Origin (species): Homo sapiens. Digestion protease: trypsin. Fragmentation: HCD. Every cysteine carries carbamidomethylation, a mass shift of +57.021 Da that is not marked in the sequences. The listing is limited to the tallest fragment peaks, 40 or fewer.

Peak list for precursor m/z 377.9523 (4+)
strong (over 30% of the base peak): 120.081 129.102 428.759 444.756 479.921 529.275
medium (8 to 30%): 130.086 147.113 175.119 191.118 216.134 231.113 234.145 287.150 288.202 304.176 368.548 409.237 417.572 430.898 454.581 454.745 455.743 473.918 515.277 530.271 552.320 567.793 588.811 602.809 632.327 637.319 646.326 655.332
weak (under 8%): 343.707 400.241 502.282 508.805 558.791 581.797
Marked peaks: y1 (147.113), y2 (234.145), y7++ (454.745), y9++ (567.793), y10+++ (430.898), y11+++ (479.921), y1-H2O (129.102), y1-NH3 (130.086), y2-H2O (216.134), y9-H2O++ (558.791), a2 (191.118), internal-FRPE (530.271), Imm-F (120.081)
Possible peptides:
1. AFRPELREEFSK: 99%
Elemental formula: C68H105N19O20 | Matched intensity: 46% | Residues the ladder does not order: P4-E5, L6-F10